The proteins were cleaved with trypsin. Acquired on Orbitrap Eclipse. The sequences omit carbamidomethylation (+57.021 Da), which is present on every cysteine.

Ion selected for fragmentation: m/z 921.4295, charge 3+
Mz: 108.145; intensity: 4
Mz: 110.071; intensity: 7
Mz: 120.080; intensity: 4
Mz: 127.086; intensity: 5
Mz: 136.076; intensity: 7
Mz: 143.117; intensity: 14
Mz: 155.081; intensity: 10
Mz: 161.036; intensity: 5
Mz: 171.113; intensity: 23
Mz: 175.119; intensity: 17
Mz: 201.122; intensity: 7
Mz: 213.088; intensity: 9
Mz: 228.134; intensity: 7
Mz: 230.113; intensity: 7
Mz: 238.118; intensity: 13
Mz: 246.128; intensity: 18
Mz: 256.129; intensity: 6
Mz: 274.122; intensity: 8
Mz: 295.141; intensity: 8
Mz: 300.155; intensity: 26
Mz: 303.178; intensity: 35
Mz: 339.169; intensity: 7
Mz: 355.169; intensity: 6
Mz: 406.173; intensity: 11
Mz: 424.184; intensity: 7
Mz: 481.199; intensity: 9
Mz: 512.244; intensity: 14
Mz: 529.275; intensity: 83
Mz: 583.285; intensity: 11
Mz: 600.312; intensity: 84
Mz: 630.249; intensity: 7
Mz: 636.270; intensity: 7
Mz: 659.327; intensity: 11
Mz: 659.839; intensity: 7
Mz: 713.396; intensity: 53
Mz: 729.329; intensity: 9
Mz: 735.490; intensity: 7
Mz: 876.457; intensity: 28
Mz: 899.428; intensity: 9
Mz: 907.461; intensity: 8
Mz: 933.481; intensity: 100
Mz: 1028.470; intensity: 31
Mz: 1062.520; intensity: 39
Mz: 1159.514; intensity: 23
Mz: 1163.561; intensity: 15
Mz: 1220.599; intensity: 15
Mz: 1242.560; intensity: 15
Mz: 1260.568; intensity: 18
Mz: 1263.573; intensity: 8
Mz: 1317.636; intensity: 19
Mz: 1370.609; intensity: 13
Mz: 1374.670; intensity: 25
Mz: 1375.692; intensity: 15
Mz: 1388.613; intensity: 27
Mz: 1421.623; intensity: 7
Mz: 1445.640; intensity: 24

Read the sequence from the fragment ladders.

The 3+ precursor at m/z 921.4295 corresponds to a neutral mass of 2761.267 Da.

In the y series, reading runs from the C-terminus and begins at water plus a proton (19.018):
y1 175.119: +156.101 = R
y2 303.178: +128.059 = Q
y4 529.275: +226.097 = tentatively E + P, order unknown
y5 600.312: +71.037 = A
y6 713.396: +113.084 = L/I
y7 876.457: +163.061 = Y
y8 933.481: +57.024 = G
y9 1062.520: +129.039 = E
y10 1163.561: +101.041 = T
y11 1220.599: +57.038 = G
y12 1317.636: +97.037 = P
y13 1374.670: +57.034 = G
Final y -> MH+: 1387.60 = a gap of unknown composition

Starting from a proton (1.007), the b series reads from the N-terminus:
b2 171.113: +170.106 = tentatively A + V, or G + L/I, order unknown
b3 300.155: +129.042 = E
b 899.428: +599.273 = a gap of unknown composition
b 1028.470: +129.042 = E
b 1159.514: +131.044 = M
b 1260.568: +101.054 = T
b 1388.613: +128.045 = Q
b 1445.640: +57.027 = G

From these steps alone: [gap 170.106]E[gap 599.273]EMTQGPGTEGYLA[gap 226.097]QR. L = Leu or Ile.

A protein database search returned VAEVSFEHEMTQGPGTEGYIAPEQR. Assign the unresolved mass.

170.106 = VA (calculated 170.106)
599.273 = VSFEH (calculated 599.270)
226.097 = PE (calculated 226.095)
Its calculated mass is 2761.265 Da, and the precursor gives 2761.267.

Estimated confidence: 99%
Peak labels: {"imm(H)": 110.071, "imm(F)": 120.080, "internal-GP-CO": 127.086, "imm(Y)": 136.076, "a2+": 143.117, "internal-GP": 155.081, "b2+": 171.113, "y1+": 175.119, "internal-TQ": 230.113, "internal-PGT-H2O": 238.118, "internal-PGT": 256.129, "b3+": 300.155, "y2+": 303.178, "y4-NH3+": 512.244, "y4+": 529.275, "y5-NH3+": 583.285, "y5+": 600.312, "y12++": 659.327, "y6+": 713.396, "y7+": 876.457, "b8+": 899.428, "y8+": 933.481, "b9+": 1028.470, "y9+": 1062.520, "b10+": 1159.514, "y10+": 1163.561, "y11+": 1220.599, "b11-H2O+": 1242.560, "b11+": 1260.568, "y12+": 1317.636, "b12-H2O+": 1370.609, "y13+": 1374.670, "b12+": 1388.613, "b13+": 1445.640}